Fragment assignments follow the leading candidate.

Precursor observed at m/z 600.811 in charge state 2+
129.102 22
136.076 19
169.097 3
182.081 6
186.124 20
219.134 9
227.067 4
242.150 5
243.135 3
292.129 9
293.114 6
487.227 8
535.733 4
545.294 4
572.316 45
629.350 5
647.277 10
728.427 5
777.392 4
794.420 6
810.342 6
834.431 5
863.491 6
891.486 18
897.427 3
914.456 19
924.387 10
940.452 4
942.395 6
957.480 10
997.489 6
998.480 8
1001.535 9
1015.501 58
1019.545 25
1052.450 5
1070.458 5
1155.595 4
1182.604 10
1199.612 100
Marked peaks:
y1 182.081
y6 914.456
y7 1015.501
b2 186.124
b5 629.350
b6 728.427
b7 891.486
b8 1019.545
y2-H2O 292.129
y2-NH3 293.114
y6-NH3 897.427
y7-H2O 997.489
y7-NH3 998.480
b2-NH3 169.097
b8-H2O 1001.535
a7 863.491
immonium Y 136.076
Peptide: GKTWRVYQY
Certainty: 99%
PTMs: none; Molecular formula: C57H81N15O14; Theoretical neutral mass: 1199.6087 Da; Explained intensity: 44%; Backbone bonds with an ion: 6 of 8; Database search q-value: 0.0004; Source protein: Laminin subunit beta-3 (LAMB3, Q13751); Residues: 140-148; Species: Homo sapiens; Order not fixed by the main ion series: G1-K2, W4-R5
Another precursor seems to contribute: EDYTRYNQL (2+, m/z 601.28): y6 794.420, b7 942.395, y7 957.480, b8 1070.458

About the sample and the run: The biological source of the sample is Homo sapiens. The spectra come from peptides that were not subjected to protease digestion. Source instrument: Orbitrap Ascend.